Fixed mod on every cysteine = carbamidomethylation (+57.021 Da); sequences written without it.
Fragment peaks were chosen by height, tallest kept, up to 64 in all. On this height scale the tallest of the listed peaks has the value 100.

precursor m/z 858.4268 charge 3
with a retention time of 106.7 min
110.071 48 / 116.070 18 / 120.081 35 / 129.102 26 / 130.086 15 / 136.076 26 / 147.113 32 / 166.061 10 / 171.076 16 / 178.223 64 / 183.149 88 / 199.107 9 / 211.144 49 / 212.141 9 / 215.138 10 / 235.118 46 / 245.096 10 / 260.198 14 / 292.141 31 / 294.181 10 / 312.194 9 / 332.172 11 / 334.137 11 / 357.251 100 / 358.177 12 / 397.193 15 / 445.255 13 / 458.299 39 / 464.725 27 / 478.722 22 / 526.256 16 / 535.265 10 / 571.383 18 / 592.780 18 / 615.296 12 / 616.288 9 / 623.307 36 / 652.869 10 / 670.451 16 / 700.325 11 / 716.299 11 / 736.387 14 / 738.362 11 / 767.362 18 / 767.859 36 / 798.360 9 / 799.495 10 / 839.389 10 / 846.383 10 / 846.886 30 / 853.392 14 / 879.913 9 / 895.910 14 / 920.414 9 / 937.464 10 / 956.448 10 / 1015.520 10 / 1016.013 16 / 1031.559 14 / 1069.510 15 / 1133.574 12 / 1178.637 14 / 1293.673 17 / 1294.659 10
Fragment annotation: y1 = 147.11, y1-H2O = 129.10, y1-NH3 = 130.09, y16-NH3^2 = 937.46, y18-H2O^2 = 1016.01, imm(H) = 110.07, imm(F) = 120.08, imm(Y) = 136.08
Call: GPGPGSASALQGFQYGKPHCSVLEK picked at isotope +1
Estimated confidence: low

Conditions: Sample details: method: data-dependent acquisition. Peptides were produced with trypsin as the protease. Peptide fragmentation: HCD.